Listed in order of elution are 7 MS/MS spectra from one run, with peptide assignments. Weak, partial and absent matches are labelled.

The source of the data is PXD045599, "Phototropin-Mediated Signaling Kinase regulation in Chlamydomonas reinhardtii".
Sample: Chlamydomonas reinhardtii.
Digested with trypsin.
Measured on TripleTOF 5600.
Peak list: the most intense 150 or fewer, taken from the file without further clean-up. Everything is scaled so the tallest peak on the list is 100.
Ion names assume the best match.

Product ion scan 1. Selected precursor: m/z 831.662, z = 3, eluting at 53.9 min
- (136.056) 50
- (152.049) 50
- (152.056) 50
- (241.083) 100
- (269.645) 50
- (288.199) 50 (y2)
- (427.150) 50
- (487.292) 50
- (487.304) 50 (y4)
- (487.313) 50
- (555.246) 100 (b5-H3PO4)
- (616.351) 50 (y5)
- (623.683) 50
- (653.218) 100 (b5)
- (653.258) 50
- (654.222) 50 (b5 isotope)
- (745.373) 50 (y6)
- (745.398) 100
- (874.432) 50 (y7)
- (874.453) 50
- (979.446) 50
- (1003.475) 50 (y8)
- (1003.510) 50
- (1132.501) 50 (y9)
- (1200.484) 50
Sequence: ARS[Phospho]EEPS[Phospho]EEADEEEEEAQLR
Estimated probability: 90%
Alternatives: none in contention

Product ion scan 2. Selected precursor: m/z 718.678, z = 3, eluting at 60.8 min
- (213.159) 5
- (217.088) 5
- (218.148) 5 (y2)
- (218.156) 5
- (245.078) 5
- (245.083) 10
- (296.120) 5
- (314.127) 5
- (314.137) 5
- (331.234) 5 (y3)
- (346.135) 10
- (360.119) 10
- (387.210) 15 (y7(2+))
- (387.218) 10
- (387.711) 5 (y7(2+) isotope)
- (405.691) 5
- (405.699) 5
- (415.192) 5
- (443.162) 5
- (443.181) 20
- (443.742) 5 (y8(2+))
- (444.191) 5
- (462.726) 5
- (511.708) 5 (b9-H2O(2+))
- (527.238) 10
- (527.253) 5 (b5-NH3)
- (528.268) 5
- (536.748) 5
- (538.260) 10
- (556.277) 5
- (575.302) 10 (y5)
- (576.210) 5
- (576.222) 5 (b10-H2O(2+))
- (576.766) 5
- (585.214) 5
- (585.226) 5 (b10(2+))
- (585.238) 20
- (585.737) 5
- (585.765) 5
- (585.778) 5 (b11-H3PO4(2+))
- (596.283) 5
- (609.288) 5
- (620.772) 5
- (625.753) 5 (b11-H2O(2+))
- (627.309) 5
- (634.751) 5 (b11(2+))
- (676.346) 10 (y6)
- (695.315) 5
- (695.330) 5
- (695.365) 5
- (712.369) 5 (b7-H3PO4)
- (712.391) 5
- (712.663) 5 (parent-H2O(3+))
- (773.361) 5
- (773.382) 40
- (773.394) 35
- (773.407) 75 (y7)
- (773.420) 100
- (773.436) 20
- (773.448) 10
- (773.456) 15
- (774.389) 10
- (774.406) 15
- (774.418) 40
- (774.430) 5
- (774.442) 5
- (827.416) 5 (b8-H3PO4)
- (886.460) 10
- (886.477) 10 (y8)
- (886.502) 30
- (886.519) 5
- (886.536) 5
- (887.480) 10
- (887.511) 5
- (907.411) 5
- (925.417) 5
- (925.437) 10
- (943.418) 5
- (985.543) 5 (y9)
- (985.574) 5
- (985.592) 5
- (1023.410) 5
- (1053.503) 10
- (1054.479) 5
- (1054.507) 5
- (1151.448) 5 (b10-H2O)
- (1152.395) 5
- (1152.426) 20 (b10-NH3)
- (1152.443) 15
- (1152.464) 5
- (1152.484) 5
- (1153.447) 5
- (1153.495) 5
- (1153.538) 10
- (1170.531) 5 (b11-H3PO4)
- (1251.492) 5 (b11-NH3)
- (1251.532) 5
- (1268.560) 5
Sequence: QTSRAS[Phospho]VDDEVLPTDEIAK
Estimated probability: 75%
Alternatives: QTS[Phospho]RASVDDEVLPTDEIAK (confidence 10%); QT[Phospho]SRASVDDEVLPTDEIAK (confidence 10%)

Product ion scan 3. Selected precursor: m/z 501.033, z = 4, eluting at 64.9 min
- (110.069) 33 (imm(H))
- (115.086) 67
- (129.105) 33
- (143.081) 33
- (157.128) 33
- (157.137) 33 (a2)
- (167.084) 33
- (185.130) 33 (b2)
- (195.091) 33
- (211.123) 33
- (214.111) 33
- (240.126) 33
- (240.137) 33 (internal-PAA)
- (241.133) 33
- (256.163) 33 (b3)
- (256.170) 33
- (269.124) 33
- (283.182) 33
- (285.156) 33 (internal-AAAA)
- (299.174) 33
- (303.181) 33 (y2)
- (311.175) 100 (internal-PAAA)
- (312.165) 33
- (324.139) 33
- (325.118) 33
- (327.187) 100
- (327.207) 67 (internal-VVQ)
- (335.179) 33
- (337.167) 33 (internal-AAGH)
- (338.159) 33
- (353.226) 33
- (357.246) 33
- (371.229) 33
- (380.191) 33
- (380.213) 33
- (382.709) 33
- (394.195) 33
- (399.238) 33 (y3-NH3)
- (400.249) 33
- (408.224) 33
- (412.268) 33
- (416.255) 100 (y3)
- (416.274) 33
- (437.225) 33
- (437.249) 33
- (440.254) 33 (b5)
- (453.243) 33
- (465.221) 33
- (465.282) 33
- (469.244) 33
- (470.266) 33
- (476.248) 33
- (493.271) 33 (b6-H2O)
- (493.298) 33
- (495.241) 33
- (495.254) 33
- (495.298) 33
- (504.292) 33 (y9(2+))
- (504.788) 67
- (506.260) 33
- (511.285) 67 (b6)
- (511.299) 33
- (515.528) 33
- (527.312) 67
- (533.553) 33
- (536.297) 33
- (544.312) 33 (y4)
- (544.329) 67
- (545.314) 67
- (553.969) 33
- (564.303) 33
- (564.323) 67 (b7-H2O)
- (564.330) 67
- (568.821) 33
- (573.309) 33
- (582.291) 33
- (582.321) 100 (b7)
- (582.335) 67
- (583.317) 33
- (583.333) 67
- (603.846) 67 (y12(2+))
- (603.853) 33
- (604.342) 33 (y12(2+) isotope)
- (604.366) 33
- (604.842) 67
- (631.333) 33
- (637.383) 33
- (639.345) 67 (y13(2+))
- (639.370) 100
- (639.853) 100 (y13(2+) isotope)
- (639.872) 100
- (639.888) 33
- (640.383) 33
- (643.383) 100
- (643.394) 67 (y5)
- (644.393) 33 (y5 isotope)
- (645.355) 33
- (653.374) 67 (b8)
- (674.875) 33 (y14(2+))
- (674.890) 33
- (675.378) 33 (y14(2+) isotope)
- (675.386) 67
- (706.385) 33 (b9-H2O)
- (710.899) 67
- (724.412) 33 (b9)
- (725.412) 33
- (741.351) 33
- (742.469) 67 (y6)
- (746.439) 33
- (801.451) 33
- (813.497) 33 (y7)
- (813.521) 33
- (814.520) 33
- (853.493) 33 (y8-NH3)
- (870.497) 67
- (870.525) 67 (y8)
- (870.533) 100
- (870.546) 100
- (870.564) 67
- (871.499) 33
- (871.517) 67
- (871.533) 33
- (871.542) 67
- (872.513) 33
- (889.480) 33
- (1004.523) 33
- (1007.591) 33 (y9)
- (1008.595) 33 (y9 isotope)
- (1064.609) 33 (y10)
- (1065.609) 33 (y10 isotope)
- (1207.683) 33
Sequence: LAASPAAAAAAAGHGAVVQLQR
Estimated probability: 99%
Alternatives: none in contention

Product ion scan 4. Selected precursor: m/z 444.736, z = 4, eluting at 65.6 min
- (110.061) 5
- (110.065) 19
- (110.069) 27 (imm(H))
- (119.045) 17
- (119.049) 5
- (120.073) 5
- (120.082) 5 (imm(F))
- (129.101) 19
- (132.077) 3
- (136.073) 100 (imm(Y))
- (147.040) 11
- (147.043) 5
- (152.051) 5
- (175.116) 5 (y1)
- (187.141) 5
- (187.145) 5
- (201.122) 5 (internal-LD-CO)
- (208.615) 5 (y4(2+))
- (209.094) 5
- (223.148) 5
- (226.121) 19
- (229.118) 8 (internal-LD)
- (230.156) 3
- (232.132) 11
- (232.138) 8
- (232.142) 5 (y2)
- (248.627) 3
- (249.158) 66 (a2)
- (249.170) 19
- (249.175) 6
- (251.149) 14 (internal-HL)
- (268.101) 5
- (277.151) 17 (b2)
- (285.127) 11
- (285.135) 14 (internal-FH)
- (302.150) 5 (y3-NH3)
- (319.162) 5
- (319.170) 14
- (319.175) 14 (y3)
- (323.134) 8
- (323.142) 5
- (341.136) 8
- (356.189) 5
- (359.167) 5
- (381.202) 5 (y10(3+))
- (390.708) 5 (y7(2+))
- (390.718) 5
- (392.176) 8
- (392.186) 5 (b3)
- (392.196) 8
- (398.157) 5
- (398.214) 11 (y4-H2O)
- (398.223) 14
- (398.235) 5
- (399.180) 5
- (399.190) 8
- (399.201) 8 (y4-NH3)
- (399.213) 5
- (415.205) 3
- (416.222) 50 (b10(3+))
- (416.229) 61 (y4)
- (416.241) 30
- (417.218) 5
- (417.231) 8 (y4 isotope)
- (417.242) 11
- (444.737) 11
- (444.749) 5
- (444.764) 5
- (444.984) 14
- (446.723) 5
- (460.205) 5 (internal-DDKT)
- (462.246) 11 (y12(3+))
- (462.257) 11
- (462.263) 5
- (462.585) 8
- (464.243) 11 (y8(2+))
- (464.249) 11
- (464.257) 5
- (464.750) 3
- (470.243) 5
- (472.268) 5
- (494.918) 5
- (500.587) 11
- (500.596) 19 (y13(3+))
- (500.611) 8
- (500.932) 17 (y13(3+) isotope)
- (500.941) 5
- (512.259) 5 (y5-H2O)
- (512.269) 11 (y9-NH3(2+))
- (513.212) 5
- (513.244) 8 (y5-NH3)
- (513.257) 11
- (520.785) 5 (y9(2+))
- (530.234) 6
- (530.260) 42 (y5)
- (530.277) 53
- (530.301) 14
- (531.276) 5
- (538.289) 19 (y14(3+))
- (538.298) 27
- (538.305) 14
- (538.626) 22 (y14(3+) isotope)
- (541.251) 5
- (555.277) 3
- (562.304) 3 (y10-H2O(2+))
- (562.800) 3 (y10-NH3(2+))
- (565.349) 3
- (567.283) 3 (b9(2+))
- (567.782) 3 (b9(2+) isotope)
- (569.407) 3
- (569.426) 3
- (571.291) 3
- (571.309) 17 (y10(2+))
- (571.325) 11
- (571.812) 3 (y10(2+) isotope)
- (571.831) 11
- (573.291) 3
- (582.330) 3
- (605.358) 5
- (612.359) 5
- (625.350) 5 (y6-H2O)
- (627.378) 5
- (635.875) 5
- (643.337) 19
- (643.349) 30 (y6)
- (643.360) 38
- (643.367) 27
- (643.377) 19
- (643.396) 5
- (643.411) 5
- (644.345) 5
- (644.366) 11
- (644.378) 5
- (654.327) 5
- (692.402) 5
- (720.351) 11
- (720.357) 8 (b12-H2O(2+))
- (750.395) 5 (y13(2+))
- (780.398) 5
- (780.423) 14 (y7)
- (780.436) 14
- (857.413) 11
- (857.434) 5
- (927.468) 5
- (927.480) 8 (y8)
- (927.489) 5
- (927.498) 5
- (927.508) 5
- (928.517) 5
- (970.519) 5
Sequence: YLDDKTIFHLNPSGR
Estimated probability: 99%
Alternatives: none in contention

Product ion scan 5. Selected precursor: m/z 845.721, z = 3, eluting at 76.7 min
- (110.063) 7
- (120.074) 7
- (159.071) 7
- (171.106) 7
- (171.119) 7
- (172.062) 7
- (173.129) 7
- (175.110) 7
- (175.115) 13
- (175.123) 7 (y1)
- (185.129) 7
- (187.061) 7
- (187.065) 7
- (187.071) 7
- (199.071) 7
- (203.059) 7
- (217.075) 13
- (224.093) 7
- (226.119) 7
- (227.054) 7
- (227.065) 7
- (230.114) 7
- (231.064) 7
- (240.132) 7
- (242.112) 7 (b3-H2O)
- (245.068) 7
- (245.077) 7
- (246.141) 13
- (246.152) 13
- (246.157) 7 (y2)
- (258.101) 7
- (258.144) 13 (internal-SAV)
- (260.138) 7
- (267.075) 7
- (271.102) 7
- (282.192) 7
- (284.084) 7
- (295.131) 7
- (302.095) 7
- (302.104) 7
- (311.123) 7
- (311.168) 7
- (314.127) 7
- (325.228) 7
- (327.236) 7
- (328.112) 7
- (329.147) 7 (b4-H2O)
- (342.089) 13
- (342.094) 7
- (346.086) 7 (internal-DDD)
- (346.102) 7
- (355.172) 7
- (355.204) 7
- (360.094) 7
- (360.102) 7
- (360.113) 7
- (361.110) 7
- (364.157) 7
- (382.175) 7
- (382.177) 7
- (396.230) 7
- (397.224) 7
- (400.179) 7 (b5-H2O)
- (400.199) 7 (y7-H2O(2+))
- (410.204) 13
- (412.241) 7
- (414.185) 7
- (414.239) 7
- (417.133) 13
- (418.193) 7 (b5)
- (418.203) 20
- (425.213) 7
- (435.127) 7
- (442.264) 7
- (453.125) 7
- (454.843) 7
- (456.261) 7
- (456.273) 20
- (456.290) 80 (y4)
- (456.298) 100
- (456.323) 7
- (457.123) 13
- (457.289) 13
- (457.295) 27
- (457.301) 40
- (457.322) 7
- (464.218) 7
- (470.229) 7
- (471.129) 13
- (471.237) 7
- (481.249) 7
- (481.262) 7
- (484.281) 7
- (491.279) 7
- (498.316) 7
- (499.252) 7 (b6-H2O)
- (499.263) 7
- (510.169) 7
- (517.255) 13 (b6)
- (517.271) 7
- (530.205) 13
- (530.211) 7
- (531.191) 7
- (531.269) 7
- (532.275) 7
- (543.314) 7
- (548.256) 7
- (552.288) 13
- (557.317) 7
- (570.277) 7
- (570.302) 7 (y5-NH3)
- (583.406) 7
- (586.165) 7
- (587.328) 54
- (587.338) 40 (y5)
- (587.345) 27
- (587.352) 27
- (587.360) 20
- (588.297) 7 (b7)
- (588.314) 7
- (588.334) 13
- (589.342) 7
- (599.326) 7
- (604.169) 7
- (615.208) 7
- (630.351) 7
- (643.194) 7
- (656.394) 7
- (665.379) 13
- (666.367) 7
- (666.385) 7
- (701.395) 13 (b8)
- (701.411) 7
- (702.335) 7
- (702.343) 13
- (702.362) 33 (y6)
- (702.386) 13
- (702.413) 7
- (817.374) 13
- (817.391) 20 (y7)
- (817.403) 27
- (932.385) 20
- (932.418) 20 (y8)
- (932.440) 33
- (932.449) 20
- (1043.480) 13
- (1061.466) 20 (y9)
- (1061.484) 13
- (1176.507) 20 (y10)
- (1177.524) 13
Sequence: ASTSAVALLGEDDEDEDDDMPLAR
Estimated probability: 90%
Alternatives: none in contention

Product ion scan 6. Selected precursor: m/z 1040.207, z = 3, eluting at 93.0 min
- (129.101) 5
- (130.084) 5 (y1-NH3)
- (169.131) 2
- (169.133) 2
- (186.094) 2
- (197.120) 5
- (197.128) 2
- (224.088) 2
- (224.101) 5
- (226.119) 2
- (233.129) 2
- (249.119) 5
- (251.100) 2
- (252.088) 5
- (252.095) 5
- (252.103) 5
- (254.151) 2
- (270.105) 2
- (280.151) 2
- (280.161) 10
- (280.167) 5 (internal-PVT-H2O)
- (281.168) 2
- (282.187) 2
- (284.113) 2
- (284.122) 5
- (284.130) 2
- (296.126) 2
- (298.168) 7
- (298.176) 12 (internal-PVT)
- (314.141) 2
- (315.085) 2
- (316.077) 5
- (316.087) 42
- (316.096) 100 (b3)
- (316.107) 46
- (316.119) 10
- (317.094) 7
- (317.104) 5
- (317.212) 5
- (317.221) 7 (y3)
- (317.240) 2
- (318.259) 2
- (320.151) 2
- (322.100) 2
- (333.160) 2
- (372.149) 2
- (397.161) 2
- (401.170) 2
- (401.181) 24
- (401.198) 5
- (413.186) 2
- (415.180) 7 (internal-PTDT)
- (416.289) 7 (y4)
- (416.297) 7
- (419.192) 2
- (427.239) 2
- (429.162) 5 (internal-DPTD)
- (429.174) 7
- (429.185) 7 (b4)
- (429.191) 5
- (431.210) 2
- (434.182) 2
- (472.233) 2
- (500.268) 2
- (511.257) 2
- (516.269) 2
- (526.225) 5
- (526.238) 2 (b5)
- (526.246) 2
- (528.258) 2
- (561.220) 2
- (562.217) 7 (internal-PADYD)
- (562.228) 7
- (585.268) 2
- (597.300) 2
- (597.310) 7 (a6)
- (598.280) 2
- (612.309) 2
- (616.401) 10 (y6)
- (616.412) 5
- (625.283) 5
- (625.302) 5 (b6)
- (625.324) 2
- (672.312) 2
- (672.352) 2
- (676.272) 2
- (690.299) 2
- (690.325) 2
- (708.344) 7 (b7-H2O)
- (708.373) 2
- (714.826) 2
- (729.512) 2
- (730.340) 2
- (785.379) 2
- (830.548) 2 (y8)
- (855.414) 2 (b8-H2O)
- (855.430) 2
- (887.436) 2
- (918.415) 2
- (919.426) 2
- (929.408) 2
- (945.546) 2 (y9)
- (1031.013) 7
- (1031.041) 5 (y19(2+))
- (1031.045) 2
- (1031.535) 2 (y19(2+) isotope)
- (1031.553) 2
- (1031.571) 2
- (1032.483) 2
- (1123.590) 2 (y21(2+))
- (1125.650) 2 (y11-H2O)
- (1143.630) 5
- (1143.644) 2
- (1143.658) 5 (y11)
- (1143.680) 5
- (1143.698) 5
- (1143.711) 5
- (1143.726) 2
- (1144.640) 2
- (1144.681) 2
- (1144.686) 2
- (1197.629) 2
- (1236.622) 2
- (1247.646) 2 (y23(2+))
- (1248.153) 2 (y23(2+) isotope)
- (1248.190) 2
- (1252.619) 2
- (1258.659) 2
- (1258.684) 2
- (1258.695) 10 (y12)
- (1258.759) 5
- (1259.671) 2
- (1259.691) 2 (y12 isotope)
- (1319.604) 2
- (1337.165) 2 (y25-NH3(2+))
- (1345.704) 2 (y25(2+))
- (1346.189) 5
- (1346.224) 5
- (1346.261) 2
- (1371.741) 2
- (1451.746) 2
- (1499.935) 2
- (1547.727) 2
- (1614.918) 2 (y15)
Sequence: [Gln->pyro-Glu]-QGM[Oxidation]LPVTFANPADYDKIDPTDTISIVGLK
Estimated probability: 90%
Alternatives: none in contention

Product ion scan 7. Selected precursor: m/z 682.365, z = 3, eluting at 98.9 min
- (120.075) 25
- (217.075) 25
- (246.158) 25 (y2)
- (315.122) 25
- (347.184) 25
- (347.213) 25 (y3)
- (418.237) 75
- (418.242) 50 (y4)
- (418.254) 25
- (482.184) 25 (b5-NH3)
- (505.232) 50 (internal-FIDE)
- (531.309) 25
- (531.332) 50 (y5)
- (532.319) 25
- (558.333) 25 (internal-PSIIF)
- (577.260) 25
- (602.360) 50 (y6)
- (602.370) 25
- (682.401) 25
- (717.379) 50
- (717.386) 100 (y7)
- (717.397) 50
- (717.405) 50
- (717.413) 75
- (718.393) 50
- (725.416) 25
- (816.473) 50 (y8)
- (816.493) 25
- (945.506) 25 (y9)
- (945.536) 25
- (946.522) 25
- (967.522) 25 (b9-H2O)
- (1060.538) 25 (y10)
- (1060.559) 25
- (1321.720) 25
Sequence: ENAPSIIFIDEVDAIATAR
Estimated probability: 90%
Alternatives: none in contention